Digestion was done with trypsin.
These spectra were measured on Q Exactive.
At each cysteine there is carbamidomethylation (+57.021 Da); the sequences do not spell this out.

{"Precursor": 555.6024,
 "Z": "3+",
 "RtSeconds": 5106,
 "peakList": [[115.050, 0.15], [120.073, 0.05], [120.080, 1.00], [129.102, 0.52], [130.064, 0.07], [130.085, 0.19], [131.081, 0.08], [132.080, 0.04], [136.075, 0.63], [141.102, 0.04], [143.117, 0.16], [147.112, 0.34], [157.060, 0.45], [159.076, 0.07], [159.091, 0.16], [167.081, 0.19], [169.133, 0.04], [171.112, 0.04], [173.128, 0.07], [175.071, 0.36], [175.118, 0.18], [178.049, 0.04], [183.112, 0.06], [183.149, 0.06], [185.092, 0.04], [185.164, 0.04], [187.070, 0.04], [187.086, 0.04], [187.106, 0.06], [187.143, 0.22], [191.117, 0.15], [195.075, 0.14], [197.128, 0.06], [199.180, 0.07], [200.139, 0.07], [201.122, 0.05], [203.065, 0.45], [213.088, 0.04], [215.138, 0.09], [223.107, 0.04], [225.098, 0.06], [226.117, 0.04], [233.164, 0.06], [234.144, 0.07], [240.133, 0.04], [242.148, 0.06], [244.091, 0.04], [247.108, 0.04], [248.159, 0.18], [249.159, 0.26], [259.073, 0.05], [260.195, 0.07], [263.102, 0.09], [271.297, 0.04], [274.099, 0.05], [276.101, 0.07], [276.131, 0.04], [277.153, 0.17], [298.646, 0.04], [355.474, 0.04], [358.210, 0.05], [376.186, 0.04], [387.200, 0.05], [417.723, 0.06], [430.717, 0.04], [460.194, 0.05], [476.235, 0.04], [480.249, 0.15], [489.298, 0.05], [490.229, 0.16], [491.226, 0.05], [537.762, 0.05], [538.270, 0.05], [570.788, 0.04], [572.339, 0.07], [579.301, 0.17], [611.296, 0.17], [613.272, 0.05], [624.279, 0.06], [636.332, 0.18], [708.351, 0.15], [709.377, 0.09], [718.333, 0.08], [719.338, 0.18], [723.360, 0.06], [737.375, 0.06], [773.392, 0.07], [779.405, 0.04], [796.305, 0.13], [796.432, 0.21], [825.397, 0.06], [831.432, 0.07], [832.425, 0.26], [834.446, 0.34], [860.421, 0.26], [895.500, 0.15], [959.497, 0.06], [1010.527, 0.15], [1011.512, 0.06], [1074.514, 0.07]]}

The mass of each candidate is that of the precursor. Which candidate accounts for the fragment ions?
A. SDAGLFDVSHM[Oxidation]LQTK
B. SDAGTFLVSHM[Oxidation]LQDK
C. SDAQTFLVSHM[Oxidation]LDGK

The answer is A.

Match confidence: confident, 99%
Fragment matches: {"imm. F": 120.080, "y_1-H2O+": 129.102, "y_1-NH3+": 130.085, "y_1+": 147.112, "a_2+": 175.071, "b_2+": 203.065, "internal-AGL": 242.148, "internal-DAG": 244.091, "y_2+": 248.159, "b_3+": 274.099, "y_3-H2O+": 358.210, "internal-LFD": 376.186, "y_6++": 387.200, "y_7++": 430.717, "y_8++": 480.249, "y_4+": 489.298, "internal-M[Oxidation]LQT": 490.229, "y_9++": 537.762, "y_5-CH4SO+": 572.339, "y_10-CH4SO++": 579.301, "y_10++": 611.296, "y_5+": 636.332, "y_13-NH3++": 723.360, "y_6+": 773.392, "y_7+": 860.421, "y_8+": 959.497, "y_9+": 1074.514}